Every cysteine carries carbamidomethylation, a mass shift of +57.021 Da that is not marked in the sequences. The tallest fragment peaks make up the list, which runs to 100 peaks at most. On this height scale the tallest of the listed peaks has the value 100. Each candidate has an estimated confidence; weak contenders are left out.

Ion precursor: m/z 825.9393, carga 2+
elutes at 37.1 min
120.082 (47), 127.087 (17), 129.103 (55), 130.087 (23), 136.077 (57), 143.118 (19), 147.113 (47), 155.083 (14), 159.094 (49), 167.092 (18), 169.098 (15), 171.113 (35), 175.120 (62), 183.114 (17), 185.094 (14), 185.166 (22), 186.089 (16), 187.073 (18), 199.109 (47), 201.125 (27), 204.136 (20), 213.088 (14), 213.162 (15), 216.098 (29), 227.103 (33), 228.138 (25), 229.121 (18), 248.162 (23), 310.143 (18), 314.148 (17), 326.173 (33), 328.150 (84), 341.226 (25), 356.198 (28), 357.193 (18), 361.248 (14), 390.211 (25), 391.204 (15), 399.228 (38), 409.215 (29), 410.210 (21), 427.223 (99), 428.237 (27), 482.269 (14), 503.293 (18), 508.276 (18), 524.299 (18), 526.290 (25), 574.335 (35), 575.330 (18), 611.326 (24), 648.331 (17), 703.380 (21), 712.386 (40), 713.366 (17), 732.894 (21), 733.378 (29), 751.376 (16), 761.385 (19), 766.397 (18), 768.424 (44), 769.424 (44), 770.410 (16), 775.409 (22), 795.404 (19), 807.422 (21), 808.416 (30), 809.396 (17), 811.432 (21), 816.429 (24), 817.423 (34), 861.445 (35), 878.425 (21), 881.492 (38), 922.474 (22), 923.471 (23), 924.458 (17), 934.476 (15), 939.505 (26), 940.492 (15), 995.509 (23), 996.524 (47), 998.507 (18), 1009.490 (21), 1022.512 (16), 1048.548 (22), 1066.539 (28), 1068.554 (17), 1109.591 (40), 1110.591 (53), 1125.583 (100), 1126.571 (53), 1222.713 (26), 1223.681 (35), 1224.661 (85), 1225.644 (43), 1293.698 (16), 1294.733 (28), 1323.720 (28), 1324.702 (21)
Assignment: TPEVVGEQVTSYLTK
How sure: 99%
Could also be: none close
Modifications: none
Molecular formula: C73H119N17O26
Calculated monoisotopic mass: 1649.8512 Da
Intensity explained: 38%
From protein: Cytosolic non-specific dipeptidase (CNDP2, Q96KP4)
Location: 349-363
Species: Homo sapiens
Peptide ends: one end was not made by the enzyme
What each peak is: y1-H2O (129.103); y1-NH3 (130.087); Imm-Y (136.077); y1 (147.113); a2 (171.113); b2 (199.109); y2 (248.162); b3-H2O (310.143); PEV internal (326.173); b3 (328.150); y3 (361.248); a4 (399.228); b4-H2O (409.215); b4 (427.223); b5-H2O (508.276); y4 (524.299); b5 (526.290); y6 (712.386); y14-H2O²⁺ (766.397); y14²⁺ (775.409); p-NH3²⁺ (817.423); y8-NH3 (922.474); y8-NH3 iso1 (923.471); y8 (939.505); b10-H2O (1022.512); y9 (1068.554); y10 (1125.583); y11 (1224.661); y12 (1323.720)

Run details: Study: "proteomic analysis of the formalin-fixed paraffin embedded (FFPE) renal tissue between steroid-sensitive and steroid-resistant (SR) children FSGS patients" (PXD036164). Biological source: Homo sapiens. FFPE sections deparaffinized (xylene, ethanol series), lysed/reduced/alkylated at 99°C, trypsin digested, C18 desalted; EASY-nLC 1200 C18 75 min gradient on Q Exactive HF-X, DDA, HCD. Recorded for this sample: material: kidney biopsy, formalin-fixed paraffin-embedded; clinical group: focal segmental glomerulosclerosis (children). Digestion: trypsin. Tandem mass spectra were obtained by HCD.